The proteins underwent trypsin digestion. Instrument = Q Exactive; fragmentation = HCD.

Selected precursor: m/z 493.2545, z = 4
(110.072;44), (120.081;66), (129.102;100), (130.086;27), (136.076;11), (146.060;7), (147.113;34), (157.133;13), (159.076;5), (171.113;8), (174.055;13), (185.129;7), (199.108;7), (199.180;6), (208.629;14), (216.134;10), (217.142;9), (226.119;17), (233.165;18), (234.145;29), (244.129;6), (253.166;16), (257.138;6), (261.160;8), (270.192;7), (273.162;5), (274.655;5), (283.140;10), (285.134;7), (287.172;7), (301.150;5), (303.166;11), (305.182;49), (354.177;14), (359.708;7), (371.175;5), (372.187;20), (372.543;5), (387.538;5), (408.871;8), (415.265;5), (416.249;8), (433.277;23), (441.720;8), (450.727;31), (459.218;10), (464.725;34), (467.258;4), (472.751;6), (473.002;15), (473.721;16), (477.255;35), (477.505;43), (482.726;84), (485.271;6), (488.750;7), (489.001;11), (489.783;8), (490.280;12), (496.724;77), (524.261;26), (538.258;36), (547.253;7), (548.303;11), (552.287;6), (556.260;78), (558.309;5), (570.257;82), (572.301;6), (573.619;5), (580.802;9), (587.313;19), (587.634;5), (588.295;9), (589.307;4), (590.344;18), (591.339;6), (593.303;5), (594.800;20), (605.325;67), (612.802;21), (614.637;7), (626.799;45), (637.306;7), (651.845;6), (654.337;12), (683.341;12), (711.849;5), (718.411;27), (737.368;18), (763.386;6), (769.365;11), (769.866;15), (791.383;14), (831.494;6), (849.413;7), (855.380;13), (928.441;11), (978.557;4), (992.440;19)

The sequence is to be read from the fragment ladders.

The precursor, m/z 493.2545 with charge state 4+, has neutral mass 1968.989 Da.

Stepping through the y ions from the C-terminus, beginning from water plus a proton (19.018):
y1 147.113: +128.095 = K
y2 234.145: +87.032 = S
y3 305.182: +71.037 = A
y4 433.277: +128.095 = K
y5 548.303: +115.026 = D
y6 605.325: +57.022 = G
y7 718.411: +113.086 = L/I
y8 831.494: +113.083 = L/I
y9 978.557: +147.063 = F
Step from the final y ion to the whole peptide (MH+): 991.44 = an unresolved gap

b series from the N-terminal end, starting value H+ (1.007):
b2 270.192: +269.185 = possibly L/I + R (order not shown)
b4 490.280: +220.088 = possibly G + Y (order not shown)
b5 637.306: +147.026 = M(+15.99)
b 855.380: +218.074 = possibly A + M(+15.99), or M + S (order not shown)
b 992.440: +137.060 = H

So far the sequence reads <269.185><220.088>M[Oxidation]<218.074>HFLLGDKASK, with masses in place of the unread parts. Any L could be I.

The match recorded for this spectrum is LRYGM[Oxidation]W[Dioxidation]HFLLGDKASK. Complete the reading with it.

LR accounts for the 269.185 gap (calc. 269.185).
YG accounts for the 220.088 gap (calc. 220.085).
W[Dioxidation] accounts for the 218.074 gap (calc. 218.069).
Total: 1968.988 Da calculated, 1968.989 Da from the precursor.

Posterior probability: 0.90
Assignments:
129.102  y1-H2O
570.257  b8²⁺
496.724  b7²⁺
605.325  y6
120.081  imm(F)
305.182  y3
626.799  b9²⁺
110.072  imm(H)
477.505  precursor-CH4SO⁴⁺ 13C
477.255  precursor-CH4SO⁴⁺
147.113  y1
234.145  y2
130.086  y1-NH3
718.411  y7
433.277  y4
372.187  int. GDKA
992.440  b7
587.313  y6-H2O
233.165  int. FL-CO
253.166  b2-NH3
769.866  b12²⁺ 13C
791.383  b6-CH4SO
208.629  y4-NH3²⁺
855.380  b6
490.280  b4
683.341  b10²⁺
136.076  imm(Y)
548.303  y5
303.166  y6²⁺
769.365  b12²⁺
928.441  b7-CH4SO
489.001  precursor-NH3⁴⁺
216.134  y2-H2O
217.142  y4²⁺
588.295  y6-NH3
416.249  y8²⁺
489.783  y9²⁺
261.160  int. FL
171.113  int. LG
488.750  precursor-H2O⁴⁺
359.708  y7²⁺
270.192  b2
637.306  b5
287.172  y3-H2O
285.134  int. HF
244.129  int. DK
831.494  y8
257.138  int. HF-CO
274.655  y5²⁺
558.309  y10²⁺
711.849  b11²⁺
415.265  y4-H2O
372.543  y10³⁺
159.076  int. AS
301.150  int. GDK
978.557  y9